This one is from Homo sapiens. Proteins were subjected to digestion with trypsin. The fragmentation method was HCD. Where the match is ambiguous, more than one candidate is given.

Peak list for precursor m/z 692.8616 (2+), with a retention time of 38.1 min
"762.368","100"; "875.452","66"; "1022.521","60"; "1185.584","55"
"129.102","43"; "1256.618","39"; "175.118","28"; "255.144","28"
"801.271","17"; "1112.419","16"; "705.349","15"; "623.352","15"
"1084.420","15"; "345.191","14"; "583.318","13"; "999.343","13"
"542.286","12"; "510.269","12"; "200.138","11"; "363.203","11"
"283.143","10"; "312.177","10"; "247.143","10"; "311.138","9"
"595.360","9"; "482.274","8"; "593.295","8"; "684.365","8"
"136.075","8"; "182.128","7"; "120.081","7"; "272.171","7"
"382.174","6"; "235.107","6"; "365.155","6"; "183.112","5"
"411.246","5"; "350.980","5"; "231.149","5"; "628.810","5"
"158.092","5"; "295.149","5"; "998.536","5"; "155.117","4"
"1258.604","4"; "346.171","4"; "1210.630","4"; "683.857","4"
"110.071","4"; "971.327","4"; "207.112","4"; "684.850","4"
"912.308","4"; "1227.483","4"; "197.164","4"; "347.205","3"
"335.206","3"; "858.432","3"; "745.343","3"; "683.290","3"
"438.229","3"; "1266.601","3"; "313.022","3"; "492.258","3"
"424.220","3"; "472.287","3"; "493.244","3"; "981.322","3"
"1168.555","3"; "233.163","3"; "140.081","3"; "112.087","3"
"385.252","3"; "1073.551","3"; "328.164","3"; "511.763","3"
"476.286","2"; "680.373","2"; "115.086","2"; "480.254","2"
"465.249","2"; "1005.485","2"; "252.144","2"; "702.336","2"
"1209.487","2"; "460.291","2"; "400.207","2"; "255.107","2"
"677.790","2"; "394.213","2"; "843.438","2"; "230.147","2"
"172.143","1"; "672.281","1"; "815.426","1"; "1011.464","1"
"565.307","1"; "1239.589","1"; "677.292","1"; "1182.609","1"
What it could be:
1. KAYFLGYMVHR - confident
Mass error: -2.5 ppm
Cleavages seen: 10 of 10
Protein match: DNA-directed RNA polymerase II subunit RPB2 (POLR2B, P30876)
Protein positions: 361-371
Stretches of unproven order: none
Peak identities:
110.07: imm H
112.09: imm R-NH3
120.08: imm F
136.08: imm Y
158.09: y1-NH3
172.14: a2
175.12: y1
182.13: b2-H2O
183.11: b2-NH3
200.14: b2
207.11: internal-AY-CO
235.11: internal-AY
283.14: internal-YF-CO
295.15: y2-NH3
311.14: internal-YF
312.18: y2
335.21: a3
345.19: b3-H2O
346.17: b3-NH3
363.20: b3
382.17: internal-AYF
411.25: y3
424.22: internal-YFL
438.23: y7^2
482.27: a4
492.26: b4-H2O
493.24: b4-NH3
510.27: b4
511.76: y8^2
542.29: y4
593.30: y9^2
595.36: a5
623.35: b5
628.81: y10^2
680.37: b6
683.86: p-H2O^2
705.35: y5
745.34: y6-NH3
762.37: y6
843.44: b7
858.43: y7-NH3
875.45: y7
1005.49: y8-NH3
1022.52: y8
1073.55: b9
1168.56: y9-NH3
1185.58: y9
1239.59: y10-NH3
1256.62: y10